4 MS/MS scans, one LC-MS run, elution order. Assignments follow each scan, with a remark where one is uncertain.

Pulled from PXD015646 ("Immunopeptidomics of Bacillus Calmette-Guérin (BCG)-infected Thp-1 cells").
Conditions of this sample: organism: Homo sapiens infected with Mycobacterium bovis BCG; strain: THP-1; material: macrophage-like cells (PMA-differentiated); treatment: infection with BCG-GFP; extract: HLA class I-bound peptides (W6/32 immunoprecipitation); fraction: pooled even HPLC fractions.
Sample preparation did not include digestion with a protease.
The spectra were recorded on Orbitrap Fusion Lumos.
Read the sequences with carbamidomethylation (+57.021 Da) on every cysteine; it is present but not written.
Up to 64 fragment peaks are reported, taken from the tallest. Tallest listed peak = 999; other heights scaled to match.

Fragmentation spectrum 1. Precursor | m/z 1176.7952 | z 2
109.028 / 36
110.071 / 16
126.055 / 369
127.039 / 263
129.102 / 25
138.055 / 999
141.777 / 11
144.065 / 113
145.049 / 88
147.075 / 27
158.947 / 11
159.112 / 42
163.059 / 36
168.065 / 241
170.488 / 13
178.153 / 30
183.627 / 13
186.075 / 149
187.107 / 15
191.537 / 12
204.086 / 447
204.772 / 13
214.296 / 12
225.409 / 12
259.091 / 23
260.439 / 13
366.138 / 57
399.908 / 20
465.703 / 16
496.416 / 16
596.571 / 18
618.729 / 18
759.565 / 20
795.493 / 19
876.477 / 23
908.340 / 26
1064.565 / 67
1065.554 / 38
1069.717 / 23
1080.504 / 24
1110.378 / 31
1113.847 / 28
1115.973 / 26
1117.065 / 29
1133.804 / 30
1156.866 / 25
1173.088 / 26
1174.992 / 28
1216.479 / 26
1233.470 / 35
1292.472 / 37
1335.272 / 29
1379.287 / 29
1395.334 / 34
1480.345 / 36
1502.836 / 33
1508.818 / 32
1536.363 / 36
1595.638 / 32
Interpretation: no peptide assigned
Neutral mass: 2351.576 Da

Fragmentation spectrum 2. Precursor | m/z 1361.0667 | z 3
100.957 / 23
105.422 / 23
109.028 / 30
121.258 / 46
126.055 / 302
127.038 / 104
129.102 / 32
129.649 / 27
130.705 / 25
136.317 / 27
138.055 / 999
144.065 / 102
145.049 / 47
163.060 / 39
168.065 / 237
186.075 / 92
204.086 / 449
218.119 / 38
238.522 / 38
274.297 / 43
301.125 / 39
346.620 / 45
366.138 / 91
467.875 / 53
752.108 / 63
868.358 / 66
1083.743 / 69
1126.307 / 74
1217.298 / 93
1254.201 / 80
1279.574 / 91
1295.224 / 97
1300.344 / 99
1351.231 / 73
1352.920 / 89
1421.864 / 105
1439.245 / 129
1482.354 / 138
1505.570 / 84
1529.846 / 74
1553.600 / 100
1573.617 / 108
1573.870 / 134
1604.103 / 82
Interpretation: no peptide assigned
Neutral mass: 4080.178 Da

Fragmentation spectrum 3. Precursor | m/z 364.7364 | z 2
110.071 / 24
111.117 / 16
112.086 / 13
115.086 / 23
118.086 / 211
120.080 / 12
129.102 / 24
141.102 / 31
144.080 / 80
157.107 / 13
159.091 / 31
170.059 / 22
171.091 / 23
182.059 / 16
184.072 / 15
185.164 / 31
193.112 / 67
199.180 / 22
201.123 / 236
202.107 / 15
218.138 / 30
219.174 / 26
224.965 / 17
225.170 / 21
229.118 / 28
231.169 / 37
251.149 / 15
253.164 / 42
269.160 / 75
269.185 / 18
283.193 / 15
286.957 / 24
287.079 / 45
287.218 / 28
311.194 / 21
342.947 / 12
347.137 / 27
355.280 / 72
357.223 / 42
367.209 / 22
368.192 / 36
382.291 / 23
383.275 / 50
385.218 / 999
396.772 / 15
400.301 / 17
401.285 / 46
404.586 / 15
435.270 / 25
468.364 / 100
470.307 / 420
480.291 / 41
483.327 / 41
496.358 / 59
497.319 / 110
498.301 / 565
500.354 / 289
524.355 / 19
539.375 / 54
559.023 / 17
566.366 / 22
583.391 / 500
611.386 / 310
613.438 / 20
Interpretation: unidentified
Neutral mass: 727.458 Da

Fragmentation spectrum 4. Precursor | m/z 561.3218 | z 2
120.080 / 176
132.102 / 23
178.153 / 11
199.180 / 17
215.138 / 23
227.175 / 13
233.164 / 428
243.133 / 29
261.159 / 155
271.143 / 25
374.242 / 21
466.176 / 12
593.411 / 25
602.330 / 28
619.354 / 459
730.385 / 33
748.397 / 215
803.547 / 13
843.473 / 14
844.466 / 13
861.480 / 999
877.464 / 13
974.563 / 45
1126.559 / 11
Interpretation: no peptide assigned
Neutral mass: 1120.629 Da